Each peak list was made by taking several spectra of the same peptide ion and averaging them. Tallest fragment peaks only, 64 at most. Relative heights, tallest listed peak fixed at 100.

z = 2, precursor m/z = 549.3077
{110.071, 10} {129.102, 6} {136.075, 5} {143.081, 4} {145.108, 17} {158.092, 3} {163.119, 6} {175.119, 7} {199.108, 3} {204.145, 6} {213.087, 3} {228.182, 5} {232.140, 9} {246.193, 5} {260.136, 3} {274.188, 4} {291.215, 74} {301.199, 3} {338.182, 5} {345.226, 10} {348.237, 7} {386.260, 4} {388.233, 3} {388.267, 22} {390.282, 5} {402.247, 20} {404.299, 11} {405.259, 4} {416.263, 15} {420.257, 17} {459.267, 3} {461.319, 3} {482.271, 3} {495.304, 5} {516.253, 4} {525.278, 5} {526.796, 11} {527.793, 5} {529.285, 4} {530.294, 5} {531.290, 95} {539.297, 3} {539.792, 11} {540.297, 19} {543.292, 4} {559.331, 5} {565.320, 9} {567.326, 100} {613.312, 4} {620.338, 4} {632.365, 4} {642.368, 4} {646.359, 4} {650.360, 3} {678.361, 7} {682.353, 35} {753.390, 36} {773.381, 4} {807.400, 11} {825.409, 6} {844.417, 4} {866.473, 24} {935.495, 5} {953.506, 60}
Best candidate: [+144.1021]-SLADFEK[+144.1021]
Estimated probability: 99%
Other contenders: none close
Monoisotopic mass: 1096.6008 Da; Cleavages seen: 6 of 6; Residues the ladder does not order: none
Fragment ions:
145.108 → intact tag
204.145 → a(1)
232.140 → b(1)
274.188 → y(1)-NH3
291.215 → y(1)
345.226 → b(2)
388.267 → a(3)
402.247 → y(2)-H2O
416.263 → b(3)
420.257 → y(2)
531.290 → b(4)
567.326 → y(3)
650.360 → a(5)
678.361 → b(5)
682.353 → y(4)
753.390 → y(5)
807.400 → b(6)
866.473 → y(6)

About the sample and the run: Sample origin: Plasmodium falciparum. Fragmentation was carried out by HCD.